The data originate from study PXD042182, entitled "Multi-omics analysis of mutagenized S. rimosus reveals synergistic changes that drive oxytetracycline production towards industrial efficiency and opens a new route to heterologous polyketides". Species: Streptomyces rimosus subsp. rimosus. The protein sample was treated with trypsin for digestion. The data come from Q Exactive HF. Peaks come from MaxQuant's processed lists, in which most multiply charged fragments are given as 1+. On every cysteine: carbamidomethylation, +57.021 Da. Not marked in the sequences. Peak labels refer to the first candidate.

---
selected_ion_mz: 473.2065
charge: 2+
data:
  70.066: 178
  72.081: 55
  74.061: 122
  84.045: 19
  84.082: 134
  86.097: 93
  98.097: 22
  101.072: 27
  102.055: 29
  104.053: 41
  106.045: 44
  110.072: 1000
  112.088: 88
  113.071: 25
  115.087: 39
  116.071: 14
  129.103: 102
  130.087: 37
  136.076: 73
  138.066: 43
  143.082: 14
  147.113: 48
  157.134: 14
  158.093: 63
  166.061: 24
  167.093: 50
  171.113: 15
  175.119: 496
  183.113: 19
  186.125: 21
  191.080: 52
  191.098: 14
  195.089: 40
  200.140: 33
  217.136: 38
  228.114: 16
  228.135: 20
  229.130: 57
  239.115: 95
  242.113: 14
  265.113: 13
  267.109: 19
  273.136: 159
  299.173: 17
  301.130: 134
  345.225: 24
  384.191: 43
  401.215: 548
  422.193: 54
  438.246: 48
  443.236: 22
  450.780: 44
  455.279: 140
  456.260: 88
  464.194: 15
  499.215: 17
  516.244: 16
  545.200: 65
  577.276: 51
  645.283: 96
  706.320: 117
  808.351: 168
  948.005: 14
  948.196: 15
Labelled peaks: 175.12 [y1 +R], 401.22 [y3 +PE], 516.24 [y4 +D], 645.28 [y5 +E], 808.35 [y6 +Y], 301.13 [b2 +HY], 545.20 [b4 +ED], 158.09 [y1-NH3], 384.19 [y3-NH3], 499.22 [y4-NH3], 273.14 [a2], 70.07 [immonium P], 84.05 [immonium E-H2O], 102.06 [immonium E], 110.07 [immonium H], 112.09 [immonium R-NH3], 136.08 [immonium Y]
Candidate: HYEDPER
Match probability: 99%
Molecular formula: C40H56N12O15
Calculated monoisotopic mass: 944.3988 Da
Backbone bonds with an ion: 5 of 6
Protein match: Demethylspheroidene O-methyltransferase (crtF1, A0ABY3YU44)
Taxon: Streptomyces rimosus
Precursor neutral mass: 944.398 Da
Stretches of unproven order: P5-E6